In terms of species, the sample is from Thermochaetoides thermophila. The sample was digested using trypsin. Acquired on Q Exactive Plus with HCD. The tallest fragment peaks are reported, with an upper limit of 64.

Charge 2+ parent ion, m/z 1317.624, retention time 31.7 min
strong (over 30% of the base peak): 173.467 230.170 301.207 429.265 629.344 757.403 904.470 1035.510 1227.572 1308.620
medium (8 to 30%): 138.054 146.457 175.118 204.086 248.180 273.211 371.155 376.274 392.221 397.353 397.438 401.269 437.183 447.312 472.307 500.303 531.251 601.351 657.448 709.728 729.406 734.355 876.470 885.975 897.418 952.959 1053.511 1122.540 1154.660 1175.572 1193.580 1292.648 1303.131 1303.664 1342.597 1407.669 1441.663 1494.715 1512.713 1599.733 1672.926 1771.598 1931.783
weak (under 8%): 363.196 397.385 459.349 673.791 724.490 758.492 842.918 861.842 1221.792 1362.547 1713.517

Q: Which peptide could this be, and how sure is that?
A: {"[+229.1629]-AQAEQFMSAVDSSGVYWNASTR": 0.99}

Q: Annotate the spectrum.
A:
m/z 175.118: y1
m/z 363.196: y3
m/z 734.355: y6
m/z 897.418: y7
m/z 1053.511: y9
m/z 1227.572: y11
m/z 1342.597: y12
m/z 1441.663: y13
m/z 1512.713: y14
m/z 1599.733: y15
m/z 301.207: b1
m/z 429.265: b2
m/z 500.303: b3
m/z 629.344: b4
m/z 757.403: b5
m/z 904.470: b6
m/z 1035.510: b7
m/z 1122.540: b8
m/z 1193.580: b9
m/z 1292.648: b10
m/z 1407.669: b11
m/z 1494.715: b12
m/z 531.251: y5-NH3
m/z 1175.572: b9-H2O
m/z 273.211: a1
m/z 401.269: a2
m/z 472.307: a3
m/z 601.351: a4
m/z 729.406: a5
m/z 876.470: a6
m/z 1308.620: p-H2O²⁺
m/z 437.183: internal FMSA
m/z 230.170: intact tag

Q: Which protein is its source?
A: glutamate-5-semialdehyde dehydrogenase (CTHT_0051500, G0SDE5, Chaetomium thermophilum), residues 361 to 382.

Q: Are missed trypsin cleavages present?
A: Missed sites: 0.